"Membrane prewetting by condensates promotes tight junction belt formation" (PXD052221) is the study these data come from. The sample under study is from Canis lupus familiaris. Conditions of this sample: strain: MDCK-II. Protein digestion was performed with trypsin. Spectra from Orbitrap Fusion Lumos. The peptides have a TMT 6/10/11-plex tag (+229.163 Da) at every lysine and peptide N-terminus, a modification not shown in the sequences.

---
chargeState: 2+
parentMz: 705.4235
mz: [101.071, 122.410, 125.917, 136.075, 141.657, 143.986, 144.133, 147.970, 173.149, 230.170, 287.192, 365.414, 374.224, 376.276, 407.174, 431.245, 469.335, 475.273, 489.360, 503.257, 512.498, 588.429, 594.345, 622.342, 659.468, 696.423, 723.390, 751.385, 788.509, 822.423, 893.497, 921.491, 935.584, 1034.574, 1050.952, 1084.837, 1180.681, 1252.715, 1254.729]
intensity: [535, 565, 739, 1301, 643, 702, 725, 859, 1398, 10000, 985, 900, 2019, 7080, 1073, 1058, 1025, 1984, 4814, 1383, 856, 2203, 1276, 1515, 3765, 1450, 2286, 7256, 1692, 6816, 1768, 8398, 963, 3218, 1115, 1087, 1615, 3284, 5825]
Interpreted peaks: 376.276 y(1), 489.360 y(2), 588.429 y(3), 659.468 y(4), 788.509 y(5), 935.584 y(6), 287.192 b(1), 374.224 b(2), 475.273 b(3), 622.342 b(4), 751.385 b(5), 822.423 b(6), 921.491 b(7), 1034.574 b(8), 594.345 a(4), 723.390 a(5), 893.497 a(7), 696.423 prec-18(2+), 230.170 whole tag
Peptide call: GSTFEAVLK
Confidence in the match: 99%
Error: -0.5 ppm | Intensity explained: 72% | Bond coverage: 8 of 8 | Order taken from the database: none